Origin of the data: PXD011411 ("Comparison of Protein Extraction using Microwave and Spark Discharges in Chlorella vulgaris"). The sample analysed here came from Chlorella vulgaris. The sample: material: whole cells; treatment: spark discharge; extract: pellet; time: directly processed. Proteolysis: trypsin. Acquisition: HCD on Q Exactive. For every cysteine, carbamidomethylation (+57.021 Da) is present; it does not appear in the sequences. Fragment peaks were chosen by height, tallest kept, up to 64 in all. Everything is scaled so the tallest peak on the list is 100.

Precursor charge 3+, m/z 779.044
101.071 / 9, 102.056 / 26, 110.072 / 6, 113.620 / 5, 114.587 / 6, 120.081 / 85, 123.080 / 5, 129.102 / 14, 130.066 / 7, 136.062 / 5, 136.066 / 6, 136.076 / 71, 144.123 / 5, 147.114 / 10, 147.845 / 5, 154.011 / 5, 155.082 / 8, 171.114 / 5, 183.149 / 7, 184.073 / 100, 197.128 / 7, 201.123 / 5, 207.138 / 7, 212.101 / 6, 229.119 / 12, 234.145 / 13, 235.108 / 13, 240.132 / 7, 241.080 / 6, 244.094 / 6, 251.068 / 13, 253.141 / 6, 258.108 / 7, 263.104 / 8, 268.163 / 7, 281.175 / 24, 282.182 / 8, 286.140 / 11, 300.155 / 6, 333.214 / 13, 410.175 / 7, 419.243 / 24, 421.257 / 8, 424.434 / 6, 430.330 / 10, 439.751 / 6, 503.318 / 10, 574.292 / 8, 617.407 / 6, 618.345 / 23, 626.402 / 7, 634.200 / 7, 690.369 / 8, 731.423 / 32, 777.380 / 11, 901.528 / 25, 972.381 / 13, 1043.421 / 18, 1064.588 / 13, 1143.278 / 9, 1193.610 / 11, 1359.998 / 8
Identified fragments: {"y1 +K": 147.11, "y2 +S": 234.15, "y3 +V": 333.21, "y5 +AV": 503.32, "y6 +D": 618.35, "y7 +I": 731.42, "y9 +GL": 901.53, "y10 +Y": 1064.59, "b2 +DF": 263.10, "b3 +F": 410.18, "b8": 972.38, "b9 +A": 1043.42, "y1-18": 129.10, "a2": 235.11, "AV internal": 171.11, "VE-28 internal": 201.12, "VE internal": 229.12, "QE internal": 258.11, "DAV internal": 286.14, "EAV internal": 300.16, "immonium Q": 101.07, "immonium E": 102.06, "immonium F": 120.08, "immonium Y": 136.08}
ID: DFFM(+15.99)SAQEAVEYGLIDAVVSK
Confidence: 0.99
Mods: oxidation on M4; Molecular formula: C105H159N23O35S; Matched intensity: 53%; Bonds covered: 12 of 20; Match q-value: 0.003